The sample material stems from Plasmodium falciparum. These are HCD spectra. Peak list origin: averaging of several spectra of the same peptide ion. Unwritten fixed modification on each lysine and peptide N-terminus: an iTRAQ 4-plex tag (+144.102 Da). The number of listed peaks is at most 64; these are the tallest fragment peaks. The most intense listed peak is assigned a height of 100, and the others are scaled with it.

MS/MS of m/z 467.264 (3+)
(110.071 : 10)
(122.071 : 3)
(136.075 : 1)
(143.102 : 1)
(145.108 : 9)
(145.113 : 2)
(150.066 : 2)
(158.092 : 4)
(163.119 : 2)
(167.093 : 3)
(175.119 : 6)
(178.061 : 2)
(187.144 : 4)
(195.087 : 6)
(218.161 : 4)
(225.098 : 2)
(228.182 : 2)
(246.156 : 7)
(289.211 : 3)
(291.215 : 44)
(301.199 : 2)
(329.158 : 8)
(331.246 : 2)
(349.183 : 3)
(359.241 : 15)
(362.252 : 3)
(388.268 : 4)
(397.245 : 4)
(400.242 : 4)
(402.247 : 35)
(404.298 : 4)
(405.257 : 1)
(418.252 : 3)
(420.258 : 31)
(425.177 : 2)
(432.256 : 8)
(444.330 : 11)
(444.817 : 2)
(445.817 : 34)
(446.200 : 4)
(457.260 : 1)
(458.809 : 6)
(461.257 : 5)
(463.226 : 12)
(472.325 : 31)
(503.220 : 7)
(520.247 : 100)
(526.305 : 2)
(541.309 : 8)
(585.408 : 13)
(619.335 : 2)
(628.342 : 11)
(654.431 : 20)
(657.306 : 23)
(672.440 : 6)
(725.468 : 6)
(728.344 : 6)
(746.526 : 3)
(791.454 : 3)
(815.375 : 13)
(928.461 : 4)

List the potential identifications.
TILISAHGNSSR
Match confidence: very strong

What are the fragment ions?
H immonium 110.071, intact tag 145.108, y1-NH3 158.092, internal HG-CO 167.093, y1 175.119, internal HG 195.087, a1 218.161, b1 246.156, y6++ 329.158, a2 331.246, y3 349.183, b2 359.241, a3 444.330, y4-NH3 446.200, precursor-H2O+++ 461.257, y4 463.226, b3 472.325, y5-NH3 503.220, y5 520.247, b9++ 526.305, b4 585.408, b5-H2O 654.431, y6 657.306, b5 672.440, b6-H2O 725.468, y7 728.344, y8 815.375, y9 928.461